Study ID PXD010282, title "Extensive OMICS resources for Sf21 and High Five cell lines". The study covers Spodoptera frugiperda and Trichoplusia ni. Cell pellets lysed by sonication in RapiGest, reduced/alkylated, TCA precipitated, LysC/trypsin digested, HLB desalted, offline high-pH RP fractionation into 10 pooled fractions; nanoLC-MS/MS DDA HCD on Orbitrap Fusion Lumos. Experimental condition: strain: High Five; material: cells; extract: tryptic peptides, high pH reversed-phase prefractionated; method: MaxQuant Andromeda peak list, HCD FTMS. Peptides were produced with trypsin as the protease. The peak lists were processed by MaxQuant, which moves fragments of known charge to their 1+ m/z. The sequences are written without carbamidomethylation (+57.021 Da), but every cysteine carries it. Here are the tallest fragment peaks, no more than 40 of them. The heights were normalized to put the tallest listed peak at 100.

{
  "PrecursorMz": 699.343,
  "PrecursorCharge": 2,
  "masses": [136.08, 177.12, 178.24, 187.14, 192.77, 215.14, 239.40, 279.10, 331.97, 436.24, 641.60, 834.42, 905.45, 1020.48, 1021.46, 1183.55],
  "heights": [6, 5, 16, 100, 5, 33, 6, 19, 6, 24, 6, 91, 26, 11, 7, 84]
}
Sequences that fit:
  TIYDAPATETSTK (90%)
PTMs: none | Elemental formula: C60H96N14O24 | Calculated mass: 1396.6722 Da | Share of listed intensity explained: 83% | Bond coverage: 4 of 12 | Stretches of unproven order: T1-I2, D4-A5, P6-E9, T10-K13
Annotation:
187.14	a2+
834.42	y8+
1183.55	y11+
215.14	b2+
436.24	y4+
279.10	internal YD
1020.48	y10+
136.08	Imm-Y